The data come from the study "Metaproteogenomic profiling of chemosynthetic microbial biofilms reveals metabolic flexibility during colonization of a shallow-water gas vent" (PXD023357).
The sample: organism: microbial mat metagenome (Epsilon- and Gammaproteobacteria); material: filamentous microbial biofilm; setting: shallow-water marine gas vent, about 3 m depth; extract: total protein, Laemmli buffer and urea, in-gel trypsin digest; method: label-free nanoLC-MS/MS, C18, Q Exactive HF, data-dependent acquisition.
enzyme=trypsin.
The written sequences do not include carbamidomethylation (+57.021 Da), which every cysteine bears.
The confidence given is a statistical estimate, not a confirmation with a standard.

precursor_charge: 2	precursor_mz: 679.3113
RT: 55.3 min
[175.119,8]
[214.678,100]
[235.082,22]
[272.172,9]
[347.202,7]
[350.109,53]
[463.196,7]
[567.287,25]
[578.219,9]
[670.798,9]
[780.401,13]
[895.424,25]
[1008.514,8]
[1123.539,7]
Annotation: 175.119 [y1] | 347.202 [y3] | 567.287 [y5] | 780.401 [y7] | 895.424 [y8] | 1008.514 [y9] | 1123.539 [y10] | 235.082 [b2] | 350.109 [b3] | 463.196 [b4] | 578.219 [b5] | 670.798 [p-NH3++]
Leading candidate: HN[-17.0265]DLDNVGYTAR
Chance of being right: 75%
Lower-ranked matches: something else (prob. 25%)
Observed mass: 1356.608 Da